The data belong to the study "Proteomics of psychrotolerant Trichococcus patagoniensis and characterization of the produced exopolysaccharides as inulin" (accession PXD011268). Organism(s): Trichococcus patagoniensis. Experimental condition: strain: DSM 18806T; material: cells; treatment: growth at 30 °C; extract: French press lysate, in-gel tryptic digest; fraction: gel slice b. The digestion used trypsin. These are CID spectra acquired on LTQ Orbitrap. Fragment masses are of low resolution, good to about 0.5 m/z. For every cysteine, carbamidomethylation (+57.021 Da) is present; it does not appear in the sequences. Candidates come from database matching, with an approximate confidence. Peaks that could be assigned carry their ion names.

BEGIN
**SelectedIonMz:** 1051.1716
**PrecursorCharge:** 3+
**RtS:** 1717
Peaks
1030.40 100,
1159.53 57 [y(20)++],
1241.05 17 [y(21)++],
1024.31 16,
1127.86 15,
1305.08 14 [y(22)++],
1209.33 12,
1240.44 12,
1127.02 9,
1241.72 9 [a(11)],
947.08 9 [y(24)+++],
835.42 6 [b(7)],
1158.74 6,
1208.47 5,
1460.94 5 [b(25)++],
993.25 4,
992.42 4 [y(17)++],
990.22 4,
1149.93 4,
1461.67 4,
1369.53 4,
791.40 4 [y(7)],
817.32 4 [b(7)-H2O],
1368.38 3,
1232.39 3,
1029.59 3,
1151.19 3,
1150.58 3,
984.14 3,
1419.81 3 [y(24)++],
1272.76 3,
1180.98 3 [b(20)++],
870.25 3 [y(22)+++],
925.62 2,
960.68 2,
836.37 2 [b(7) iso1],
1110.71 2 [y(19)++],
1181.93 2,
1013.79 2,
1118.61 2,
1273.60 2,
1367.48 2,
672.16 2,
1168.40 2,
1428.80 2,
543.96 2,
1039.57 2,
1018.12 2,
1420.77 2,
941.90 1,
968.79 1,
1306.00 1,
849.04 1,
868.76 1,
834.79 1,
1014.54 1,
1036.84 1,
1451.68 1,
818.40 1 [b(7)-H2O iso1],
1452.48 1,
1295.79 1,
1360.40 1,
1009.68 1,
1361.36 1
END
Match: IAETEKYPHVTFFM[Oxidation]NGGRHEPFEGEGR
Estimated confidence: fairly confident, 90%
Chemical formula: C140H203N39O43S
Precursor mass error: +9.9 ppm
Bonds covered: 8 of 26
Source protein: 2,3-bisphosphoglycerate-independent phosphoglycerate mutase (gpmI, A0A2T5IN72)
Location: 329-355
Order not fixed by the main ion series: I1-E3, T4-E5, H9-V10, T11-E20, P21-E25, G26-R27